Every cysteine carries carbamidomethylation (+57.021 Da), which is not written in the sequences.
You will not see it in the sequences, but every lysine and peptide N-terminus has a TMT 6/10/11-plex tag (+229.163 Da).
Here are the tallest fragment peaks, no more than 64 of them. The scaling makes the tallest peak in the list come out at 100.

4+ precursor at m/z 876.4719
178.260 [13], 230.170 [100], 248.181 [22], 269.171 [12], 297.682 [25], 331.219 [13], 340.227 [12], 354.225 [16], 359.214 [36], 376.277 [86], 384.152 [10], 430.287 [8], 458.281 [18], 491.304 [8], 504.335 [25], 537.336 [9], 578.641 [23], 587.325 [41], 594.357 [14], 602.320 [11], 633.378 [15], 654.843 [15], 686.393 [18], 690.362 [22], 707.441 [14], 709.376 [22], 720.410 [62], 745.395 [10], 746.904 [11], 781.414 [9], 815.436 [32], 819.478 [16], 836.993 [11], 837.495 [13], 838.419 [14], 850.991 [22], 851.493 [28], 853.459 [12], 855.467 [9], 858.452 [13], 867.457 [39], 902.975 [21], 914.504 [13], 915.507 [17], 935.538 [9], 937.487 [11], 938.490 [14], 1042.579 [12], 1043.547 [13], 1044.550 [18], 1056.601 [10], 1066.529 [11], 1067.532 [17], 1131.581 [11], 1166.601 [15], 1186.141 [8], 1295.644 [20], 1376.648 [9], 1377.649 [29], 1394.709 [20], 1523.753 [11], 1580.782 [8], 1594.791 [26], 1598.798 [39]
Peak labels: y1 +K 376.277 | y2 +Q 504.335 | y3 +E 633.378 | y4 +S 720.410 | y5 +V 819.478 | b3 +LGH 537.336 | b3^2 269.171 | b4 +G 594.357 | b4^2 297.682 | b5 +L 707.441 | b5^2 354.225 | b12^2 850.991 | whole tag 230.170 | b12^2 isotope 851.493
Possible identities:
1) LGHGLLSGEYSKPALESGDGEQVSEQK	0.90
Precursor error: +0.7 ppm
Explained intensity: 35%
Bonds covered: 9 of 26
Protein match: Ubiquitin carboxyl-terminal hydrolase (Usp5, A0A8C2QCW6)
Location: 380-406
Protein's organism: Cricetulus griseus

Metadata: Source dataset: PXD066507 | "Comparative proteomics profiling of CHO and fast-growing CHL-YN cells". Sample: Cricetulus griseus. Experimental condition: tmt channels: CHO-K1-IgG cells, CHL-YN-IgG cells, lung tissue (triplicates); fraction: 12. The protease used was trypsin. MS/MS on Orbitrap Fusion Lumos, fragmentation by HCD.